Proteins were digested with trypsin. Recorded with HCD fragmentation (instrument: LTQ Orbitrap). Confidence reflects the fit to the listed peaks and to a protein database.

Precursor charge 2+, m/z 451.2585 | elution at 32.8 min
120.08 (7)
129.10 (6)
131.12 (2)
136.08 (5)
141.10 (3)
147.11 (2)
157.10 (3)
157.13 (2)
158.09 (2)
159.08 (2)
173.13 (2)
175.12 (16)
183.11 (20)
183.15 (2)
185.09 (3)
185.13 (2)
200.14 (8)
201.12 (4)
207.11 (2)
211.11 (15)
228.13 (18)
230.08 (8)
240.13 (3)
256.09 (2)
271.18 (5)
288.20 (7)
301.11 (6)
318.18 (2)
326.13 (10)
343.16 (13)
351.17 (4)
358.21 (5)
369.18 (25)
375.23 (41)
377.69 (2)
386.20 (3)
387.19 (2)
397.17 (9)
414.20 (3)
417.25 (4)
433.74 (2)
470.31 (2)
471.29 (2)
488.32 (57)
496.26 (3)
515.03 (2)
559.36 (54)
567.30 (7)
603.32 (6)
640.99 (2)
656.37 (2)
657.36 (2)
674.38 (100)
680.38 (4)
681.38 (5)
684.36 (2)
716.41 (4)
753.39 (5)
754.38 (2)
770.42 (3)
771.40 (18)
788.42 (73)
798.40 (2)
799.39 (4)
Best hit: LNDALSLR
Match confidence: confident, 98%
Alternatives: none
Mods: none
Error: -0.5 ppm
Share of listed intensity explained: 80%
Cleavages seen: 7 of 7
Observed mass: 900.502 Da
Fragment ions: 175.12 -> y1 +R, 288.20 -> y2 +L, 375.23 -> y3 +S, 488.32 -> y4 +L, 559.36 -> y5 +A, 674.38 -> y6 +D, 788.42 -> y7 +N, 228.13 -> b2 +LN, 343.16 -> b3 +D, 414.20 -> b4 +A, 158.09 -> y1-NH3, 271.18 -> y2-NH3, 358.21 -> y3-NH3, 470.31 -> y4-H2O, 471.29 -> y4-NH3, 656.37 -> y6-H2O, 657.36 -> y6-NH3, 770.42 -> y7-H2O, 771.40 -> y7-NH3, 386.20 -> y7-NH3²⁺, 211.11 -> b2-NH3, 326.13 -> b3-NH3, 397.17 -> b4-NH3, 200.14 -> a2, 157.13 -> int(AL-CO), 173.13 -> int(LS-CO), 183.11 -> int(LS-H2O), 185.13 -> int(AL), 201.12 -> int(LS), 230.08 -> int(ND), 301.11 -> int(NDA), 387.19 -> int(DALS)
Probably mixed in: SPIWVGGGK (2+), giving 147.11 -> y1, 185.09 -> b2, 318.18 -> y4, 417.25 -> y5, 603.32 -> y6, 716.41 -> y7